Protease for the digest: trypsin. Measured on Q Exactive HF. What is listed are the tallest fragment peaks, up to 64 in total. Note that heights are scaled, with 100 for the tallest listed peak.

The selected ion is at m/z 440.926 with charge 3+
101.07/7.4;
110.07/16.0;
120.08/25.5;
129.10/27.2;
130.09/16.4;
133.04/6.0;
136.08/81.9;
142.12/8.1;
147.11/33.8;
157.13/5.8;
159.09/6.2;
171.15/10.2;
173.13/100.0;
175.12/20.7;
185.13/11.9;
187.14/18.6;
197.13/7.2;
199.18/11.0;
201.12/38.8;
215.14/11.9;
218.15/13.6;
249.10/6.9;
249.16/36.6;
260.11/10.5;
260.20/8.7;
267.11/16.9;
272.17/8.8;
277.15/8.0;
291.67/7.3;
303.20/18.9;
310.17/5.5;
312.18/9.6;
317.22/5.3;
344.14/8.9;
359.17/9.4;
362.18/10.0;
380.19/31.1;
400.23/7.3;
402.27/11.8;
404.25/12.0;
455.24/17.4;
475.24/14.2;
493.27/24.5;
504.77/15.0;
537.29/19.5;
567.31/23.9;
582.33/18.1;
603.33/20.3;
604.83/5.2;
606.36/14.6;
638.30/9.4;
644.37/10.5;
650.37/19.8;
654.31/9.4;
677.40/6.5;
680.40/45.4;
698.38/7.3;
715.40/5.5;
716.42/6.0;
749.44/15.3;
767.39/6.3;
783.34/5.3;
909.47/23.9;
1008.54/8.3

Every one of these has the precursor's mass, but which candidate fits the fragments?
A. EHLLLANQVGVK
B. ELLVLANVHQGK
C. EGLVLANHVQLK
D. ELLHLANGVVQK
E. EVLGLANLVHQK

A

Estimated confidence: 99%
Matched peaks: 147.11 y1, 380.19 b3, 129.10 y1-H2O, 493.27 b4, 303.20 y3, 267.11 b2, 130.09 y1-NH3, 110.07 imm H, 606.36 b5, 402.27 y4, 644.37 y6, 362.18 b3-H2O, 101.07 imm Q, 698.38 y7-NH3, 249.10 b2-H2O, 677.40 b6, 715.40 y7
Probable co-eluting peptide: LTVVC[Carbamidomethyl]VIHQPR (3+), giving 175.12 y1, 215.14 b2, 272.17 y2, 400.23 y3, 537.29 y4, 650.37 y5, 749.44 y6, 909.47 y7, 1008.54 y8